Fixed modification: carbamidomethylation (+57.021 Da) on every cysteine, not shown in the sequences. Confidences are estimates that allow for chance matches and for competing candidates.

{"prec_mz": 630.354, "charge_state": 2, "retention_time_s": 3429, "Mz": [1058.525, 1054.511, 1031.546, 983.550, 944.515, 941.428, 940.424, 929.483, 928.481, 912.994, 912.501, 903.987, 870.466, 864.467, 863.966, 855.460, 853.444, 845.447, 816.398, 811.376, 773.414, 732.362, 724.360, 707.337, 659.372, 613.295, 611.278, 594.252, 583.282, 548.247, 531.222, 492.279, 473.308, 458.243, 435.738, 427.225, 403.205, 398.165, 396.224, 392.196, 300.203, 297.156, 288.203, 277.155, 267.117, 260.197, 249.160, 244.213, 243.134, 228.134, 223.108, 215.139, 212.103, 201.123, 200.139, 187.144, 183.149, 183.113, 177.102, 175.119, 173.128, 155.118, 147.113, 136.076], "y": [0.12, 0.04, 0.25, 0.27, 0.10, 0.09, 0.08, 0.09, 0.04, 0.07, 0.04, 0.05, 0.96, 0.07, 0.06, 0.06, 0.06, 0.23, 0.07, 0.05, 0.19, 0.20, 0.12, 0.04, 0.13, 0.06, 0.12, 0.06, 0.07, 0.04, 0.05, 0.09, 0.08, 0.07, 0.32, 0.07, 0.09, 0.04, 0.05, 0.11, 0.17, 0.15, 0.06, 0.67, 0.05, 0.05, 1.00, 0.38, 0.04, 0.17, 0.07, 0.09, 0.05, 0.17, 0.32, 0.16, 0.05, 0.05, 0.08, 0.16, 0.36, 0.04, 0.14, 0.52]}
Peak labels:
147.113: y1
260.197: y2
473.308: y5
659.372: y7
773.414: y8
870.466: y9
435.738: y9++
983.550: y10
492.279: y10++
277.155: b2
853.444: y9-NH3
427.225: y9-NH3++
249.160: a2
212.103: internal-PN
398.165: internal-PNGE
136.076: imm(Y)
Proposed peptide: YILPNGEGGVIK (confidence 99%)
Calculated monoisotopic mass: 1258.6921 Da
Protein: Coatomer alpha subunit, putative (EHI_088090, A0A8U0WPY0)
Residues: 531-542
Precursor neutral mass: 1258.693 Da
Stretches of unproven order: Y1-I2, G6-E7, G8-V10

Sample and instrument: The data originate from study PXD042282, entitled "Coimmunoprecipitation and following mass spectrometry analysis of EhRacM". Sample organism: Entamoeba histolytica HM-1:IMSS. Recorded for this sample: strain: HM-1:IMSS; material: trophozoites; genotype: empty vector (pEhEx-HA mock); treatment: DSP crosslinking; medium: BIS medium; extract: anti-HA co-immunoprecipitation eluate. Enzyme used for proteolysis: trypsin. The mass spectrometer used for acquisition was Orbitrap Fusion Lumos.